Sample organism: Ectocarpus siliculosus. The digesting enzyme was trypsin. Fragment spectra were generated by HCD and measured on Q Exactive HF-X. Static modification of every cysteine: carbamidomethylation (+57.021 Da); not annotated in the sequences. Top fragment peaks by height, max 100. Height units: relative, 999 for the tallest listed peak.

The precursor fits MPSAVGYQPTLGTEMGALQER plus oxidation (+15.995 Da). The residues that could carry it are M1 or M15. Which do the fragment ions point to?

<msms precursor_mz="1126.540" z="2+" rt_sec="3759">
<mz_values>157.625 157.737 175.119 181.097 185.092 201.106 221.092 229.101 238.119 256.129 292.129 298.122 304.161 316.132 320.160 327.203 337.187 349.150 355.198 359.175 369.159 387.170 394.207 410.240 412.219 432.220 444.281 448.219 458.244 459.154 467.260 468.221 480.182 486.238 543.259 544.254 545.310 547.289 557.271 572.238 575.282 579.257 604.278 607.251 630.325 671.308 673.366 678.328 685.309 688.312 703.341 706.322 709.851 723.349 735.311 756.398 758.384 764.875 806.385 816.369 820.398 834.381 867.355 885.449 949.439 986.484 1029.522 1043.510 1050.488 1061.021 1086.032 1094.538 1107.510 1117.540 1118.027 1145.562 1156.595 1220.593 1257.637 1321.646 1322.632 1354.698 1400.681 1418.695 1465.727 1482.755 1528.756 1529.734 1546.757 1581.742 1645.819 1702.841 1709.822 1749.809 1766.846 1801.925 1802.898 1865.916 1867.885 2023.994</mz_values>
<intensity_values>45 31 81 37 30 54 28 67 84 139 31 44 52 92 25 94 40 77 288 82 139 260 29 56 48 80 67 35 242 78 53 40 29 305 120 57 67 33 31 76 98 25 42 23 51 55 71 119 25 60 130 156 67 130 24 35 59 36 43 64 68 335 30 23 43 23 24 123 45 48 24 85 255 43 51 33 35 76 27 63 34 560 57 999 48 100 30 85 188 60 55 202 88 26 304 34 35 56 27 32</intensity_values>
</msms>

The modification is assigned to M15: MPSAVGYQPTLGTEM(+15.99)GALQER. M15 fits b5+ at 486.238, b8+ at 834.381 and y13+ at 1418.695; the alternative, M1, fails to.

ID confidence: 99%
Peak annotations:
y1+: 175.12
y2+: 304.16
y3+: 432.22
y4+: 545.31
y6+: 673.37
y7+: 820.40
y8+: 949.44
y9+: 1050.49
y10+: 1107.51
y11+: 1220.59
y12+: 1321.65
y13+: 1418.70
y13++: 709.85
y14+: 1546.76
y15+: 1709.82
y16+: 1766.85
y17+: 1865.92
y20++: 1061.02
b2+: 229.10
b3+: 316.13
b4+: 387.17
b5+: 486.24
b6+: 543.26
b7+: 706.32
b8+: 834.38
b11+: 1145.56
y7-CH4SO+: 756.40
y9-CH4SO+: 986.48
y10-CH4SO+: 1043.51
y11-CH4SO+: 1156.60
y12-CH4SO+: 1257.64
y13-CH4SO+: 1354.70
y13-H2O+: 1400.68
y14-CH4SO+: 1482.76
y14-H2O+: 1528.76
y14-NH3+: 1529.73
y14-H2O++: 764.88
y15-CH4SO+: 1645.82
y16-CH4SO+: 1702.84
y16-NH3+: 1749.81
b3-H2O+: 298.12
b4-H2O+: 369.16
b7-H2O+: 688.31
b8-H2O+: 816.37
a2+: 201.11
a4+: 359.18
a5+: 458.24
a7+: 678.33
a8+: 806.39
parent-CH4SO++: 1094.54
parent-H2O++: 1117.54
parent-NH3++: 1118.03
int(PS): 185.09
int(GY): 221.09
int(PSA-H2O): 238.12
int(PSA): 256.13
int(YQ): 292.13
int(VGY): 320.16
int(GYQ): 349.15
int(PSAV): 355.20
int(PSAVG): 412.22
int(VGYQ): 448.22
int(PSAVGY): 575.28